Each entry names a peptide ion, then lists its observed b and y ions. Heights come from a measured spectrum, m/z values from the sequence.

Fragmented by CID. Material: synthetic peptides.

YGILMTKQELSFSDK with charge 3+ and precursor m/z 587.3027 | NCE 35
	221.09   12 <b(2)>
	262.14   2 <y(2)>
	334.18   19 <b(3)>
	348.68   1 <y(6)²⁺>
	349.17   8 <y(3)>
	404.23   2 <b(7)²⁺>
	413.20   4 <y(7)²⁺>
	447.26   10 <b(4)>
	468.25   10 <b(8)²⁺>
	477.23   3 <y(8)²⁺>
	496.24   14 <y(4)>
	532.78   21 <b(9)²⁺>
	541.28   9 <y(9)²⁺>
	578.30   37 <b(5)>
	583.27   5 <y(5)>
	632.83   6 <b(11)²⁺>
	657.32   91 <y(11)²⁺>
	679.35   6 <b(6)>
	696.36   17 <y(6)>
	706.37   8 <b(12)²⁺>
	713.87   100 <y(12)²⁺>
	749.88   6 <b(13)²⁺>
	770.41   53 <y(13)²⁺>
	798.92   42 <y(14)²⁺>
	807.44   11 <b(7)>
	825.40   10 <y(7)>
	935.50   3 <b(8)>
	953.46   7 <y(8)>
	1064.54   4 <b(9)>

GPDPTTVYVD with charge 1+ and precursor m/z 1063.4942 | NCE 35
	468.21   5 <b(5)>
	569.26   6 <b(6)>
	596.29   1 <y(5)>
	668.33   67 <b(7)>
	794.39   30 <y(7)>
	831.39   53 <b(8)>
	909.42   3 <y(8)>
	930.46   100 <b(9)>
	1006.47   2 <y(9)>

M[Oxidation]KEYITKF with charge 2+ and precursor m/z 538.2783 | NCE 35
	166.09   72 <y(1)>
	254.66   17 <y(4)²⁺>
	276.14   17 <b(2)>
	294.18   28 <y(2)>
	336.19   6 <y(5)²⁺>
	341.17   6 <b(5)²⁺>
	391.69   6 <b(6)²⁺>
	395.23   33 <y(3)>
	405.18   22 <b(3)>
	455.74   100 <b(7)²⁺>
	464.76   78 <y(7)²⁺>
	508.31   44 <y(4)>
	568.24   11 <b(4)>
	671.38   28 <y(5)>
	681.33   56 <b(5)>
	782.38   100 <b(6)>
	800.42   39 <y(6)>
	910.47   22 <b(7)>

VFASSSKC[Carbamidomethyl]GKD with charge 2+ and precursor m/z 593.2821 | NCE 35
	247.14   51 <b(2)>
	262.14   7 <y(2)>
	318.18   14 <b(3)>
	319.16   11 <y(3)>
	347.66   3 <y(6)²⁺>
	391.18   5 <y(7)²⁺>
	405.21   3 <b(4)>
	434.21   8 <b(8)²⁺>
	462.72   8 <b(9)²⁺>
	470.21   94 <y(9)²⁺>
	479.19   35 <y(4)>
	492.25   3 <b(5)>
	526.76   61 <b(10)²⁺>
	543.75   100 <y(10)²⁺>
	579.28   16 <b(6)>
	607.29   13 <y(5)>
	694.32   20 <y(6)>
	707.37   5 <b(7)>
	781.35   37 <y(7)>
	867.40   7 <b(8)>
	868.38   66 <y(8)>
	924.42   7 <b(9)>
	939.42   86 <y(9)>

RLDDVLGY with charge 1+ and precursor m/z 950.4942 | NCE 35
	270.19   2 <b(2)>
	385.22   38 <b(3)>
	500.25   100 <b(4)>
	599.31   11 <b(5)>
	712.40   12 <b(6)>
	769.42   29 <b(7)>

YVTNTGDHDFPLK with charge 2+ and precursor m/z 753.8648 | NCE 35
	260.20   2 <y(2)>
	263.14   6 <b(2)>
	357.25   28 <y(3)>
	364.19   3 <b(3)>
	378.71   1 <y(6)²⁺>
	478.23   2 <b(4)>
	502.21   1 <b(9)²⁺>
	504.32   47 <y(4)>
	515.25   6 <y(9)²⁺>
	572.28   11 <y(10)²⁺>
	579.28   6 <b(5)>
	619.34   9 <y(5)>
	622.80   100 <y(11)²⁺>
	624.27   5 <b(11)²⁺>
	636.30   1 <b(6)>
	672.33   14 <y(12)²⁺>
	680.81   3 <b(12)²⁺>
	756.40   2 <y(6)>
	871.43   8 <y(7)>
	888.38   9 <b(8)>
	928.45   35 <y(8)>
	1003.41   47 <b(9)>
	1029.50   21 <y(9)>
	1143.54   12 <y(10)>
	1150.48   36 <b(10)>
	1244.59   32 <y(11)>
	1247.53   3 <b(11)>
	1343.66   2 <y(12)>
	1360.62   13 <b(12)>

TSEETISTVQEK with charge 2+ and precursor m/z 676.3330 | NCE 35
	276.16   4 <y(2)>
	318.13   2 <b(3)>
	346.18   2 <y(6)²⁺>
	404.21   14 <y(3)>
	447.17   8 <b(4)>
	503.28   14 <y(4)>
	548.22   8 <b(5)>
	582.29   10 <y(10)²⁺>
	604.33   23 <y(5)>
	625.81   14 <y(11)²⁺>
	661.30   18 <b(6)>
	691.36   100 <y(6)>
	748.34   5 <b(7)>
	804.45   30 <y(7)>
	849.38   2 <b(8)>
	905.49   28 <y(8)>
	948.45   4 <b(9)>
	1034.54   14 <y(9)>
	1076.51   3 <b(10)>
	1163.58   7 <y(10)>
	1205.55   3 <b(11)>

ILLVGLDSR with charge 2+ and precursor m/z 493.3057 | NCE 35
	227.18   44 <b(2)>
	262.15   18 <y(2)>
	340.26   32 <b(3)>
	377.18   10 <y(3)>
	380.22   15 <y(7)²⁺>
	436.76   2 <y(8)²⁺>
	439.33   37 <b(4)>
	547.28   94 <y(5)>
	609.43   9 <b(6)>
	646.35   57 <y(6)>
	724.46   9 <b(7)>
	759.44   100 <y(7)>
	872.52   4 <y(8)>

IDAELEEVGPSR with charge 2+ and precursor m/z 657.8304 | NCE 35
	229.12   5 <b(2)>
	262.15   2 <y(2)>
	300.16   4 <b(3)>
	359.20   37 <y(3)>
	416.23   100 <y(4)>
	429.20   18 <b(4)>
	443.74   2 <y(8)²⁺>
	515.29   25 <y(5)>
	542.28   16 <b(5)>
	543.77   10 <y(10)²⁺>
	601.29   2 <y(11)²⁺>
	644.34   28 <y(6)>
	671.32   10 <b(6)>
	773.38   41 <y(7)>
	800.37   15 <b(7)>
	886.46   28 <y(8)>
	899.44   52 <b(8)>
	956.46   29 <b(9)>
	1015.51   7 <y(9)>
	1053.51   2 <b(10)>
	1086.54   11 <y(10)>
	1140.54   3 <b(11)>
	1201.57   2 <y(11)>

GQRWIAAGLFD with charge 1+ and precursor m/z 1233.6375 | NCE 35
	394.20   2 <y(3)>
	522.26   1 <y(5)>
	528.27   5 <b(4)>
	593.29   3 <y(6)>
	641.35   6 <b(5)>
	712.39   10 <b(6)>
	783.43   11 <b(7)>
	840.45   8 <b(8)>
	892.46   2 <y(8)>
	953.53   21 <b(9)>
	1048.56   16 <y(9)>
	1100.60   100 <b(10)>
	1176.62   2 <y(10)>

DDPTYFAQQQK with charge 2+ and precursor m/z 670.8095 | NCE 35
	275.17   2 <y(2)>
	403.23   6 <y(3)>
	429.16   5 <b(4)>
	531.29   11 <y(4)>
	555.78   100 <y(9)²⁺>
	592.22   10 <b(5)>
	602.33   20 <y(5)>
	613.30   4 <y(10)²⁺>
	739.29   15 <b(6)>
	749.39   44 <y(6)>
	810.33   11 <b(7)>
	912.46   11 <y(7)>
	938.39   9 <b(8)>
	1013.51   3 <y(8)>
	1066.45   5 <b(9)>
	1110.56   3 <y(9)>
	1194.51   7 <b(10)>